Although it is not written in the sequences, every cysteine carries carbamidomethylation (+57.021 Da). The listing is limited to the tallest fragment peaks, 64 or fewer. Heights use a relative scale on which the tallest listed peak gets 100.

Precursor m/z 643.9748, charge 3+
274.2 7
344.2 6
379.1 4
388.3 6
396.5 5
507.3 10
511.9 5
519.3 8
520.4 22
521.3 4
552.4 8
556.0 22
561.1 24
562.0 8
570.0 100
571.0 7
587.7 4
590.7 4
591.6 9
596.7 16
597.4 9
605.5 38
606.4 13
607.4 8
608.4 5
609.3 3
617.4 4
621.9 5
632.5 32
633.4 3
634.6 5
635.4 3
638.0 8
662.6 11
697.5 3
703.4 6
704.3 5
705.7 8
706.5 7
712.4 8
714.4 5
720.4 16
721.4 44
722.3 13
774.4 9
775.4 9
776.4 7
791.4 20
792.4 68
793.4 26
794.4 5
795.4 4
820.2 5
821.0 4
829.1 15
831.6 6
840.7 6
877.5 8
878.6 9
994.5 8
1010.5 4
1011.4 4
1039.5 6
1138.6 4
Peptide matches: {"YSQKPTYGNVAN(+0.98)SMNVR": "fairly confident"}
PTMs: deamidation on N12; Formula: C82H128N24O28S; Matched intensity: 57%; Bond coverage: 11 of 16; Protein: Proline betaine:corrinoid methyltransferase (mtpB, P0DX09); Protein positions: 161-177; Observed mass: 1928.903 Da
What each peak is:
274.2 7 y2
344.2 6 ?
379.1 4 b3
388.3 6 y3
396.5 5 ?
507.3 10 b4
511.9 5 ?
519.3 8 y4
520.4 22 b9^2+
521.3 4 ?
552.4 8 ?
556.0 22 ?
561.1 24 ?
562.0 8 ?
570.0 100 b10^2+
571.0 7 ?
587.7 4 ?
590.7 4 ?
591.6 9 ?
596.7 16 b11-H2O^2+ or b11-NH3^2+
597.4 9 ?
605.5 38 b11^2+
606.4 13 ?
607.4 8 ?
608.4 5 ?
609.3 3 ?
617.4 4 ?
621.9 5 ?
632.5 32 ?
633.4 3 ?
634.6 5 ?
635.4 3 ?
638.0 8 prec-H2O^3+
662.6 11 b12^2+
697.5 3 ?
703.4 6 ?
704.3 5 ?
705.7 8 ?
706.5 7 ?
712.4 8 y13^2+
714.4 5 ?
720.4 16 ?
721.4 44 y6
722.3 13 y6 isotope
774.4 9 y7-H2O
775.4 9 ?
776.4 7 ?
791.4 20 ?
792.4 68 y7
793.4 26 y7 isotope
794.4 5 ?
795.4 4 ?
820.2 5 ?
821.0 4 ?
829.1 15 b15^2+
831.6 6 ?
840.7 6 y15^2+
877.5 8 ?
878.6 9 b16^2+
994.5 8 ?
1010.5 4 ?
1011.4 4 ?
1039.5 6 b9
1138.6 4 b10

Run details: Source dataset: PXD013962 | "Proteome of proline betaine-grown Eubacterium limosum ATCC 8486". The sample material stems from Eubacterium limosum. Recorded for this sample: strain: ATCC 8486; material: cells; medium: defined medium with 50 mM proline betaine; treatment: growth substrate proline betaine. The peptides come from proteins digested with trypsin. Analysis was carried out on Orbitrap Fusion. Expect fragment mass errors of up to 0.5 m/z.